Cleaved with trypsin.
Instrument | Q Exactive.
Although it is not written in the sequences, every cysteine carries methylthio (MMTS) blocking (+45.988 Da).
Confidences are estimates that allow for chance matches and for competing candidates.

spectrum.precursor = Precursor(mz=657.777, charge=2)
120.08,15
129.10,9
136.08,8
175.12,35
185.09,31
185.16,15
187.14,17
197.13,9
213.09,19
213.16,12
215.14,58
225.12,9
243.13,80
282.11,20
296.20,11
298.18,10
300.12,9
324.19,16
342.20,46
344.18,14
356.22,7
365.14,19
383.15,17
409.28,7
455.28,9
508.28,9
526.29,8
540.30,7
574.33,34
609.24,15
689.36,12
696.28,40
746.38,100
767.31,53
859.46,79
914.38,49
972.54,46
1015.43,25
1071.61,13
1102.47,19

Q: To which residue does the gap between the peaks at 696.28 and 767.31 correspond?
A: Observed 71.03, residue mass 71.04, matched to alanine (A).

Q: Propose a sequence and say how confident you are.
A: DPSTFASGCLDR 0.99

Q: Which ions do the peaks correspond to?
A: 175.12 is y1, 609.24 is y5, 696.28 is y6, 767.31 is y7, 914.38 is y8, 1015.43 is y9, 1102.47 is y10, 213.09 is b2, 300.12 is b3, 282.11 is b3-H2O, 383.15 is b4-H2O, 185.09 is a2, 120.08 is imm F

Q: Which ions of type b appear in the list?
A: b2 and b3.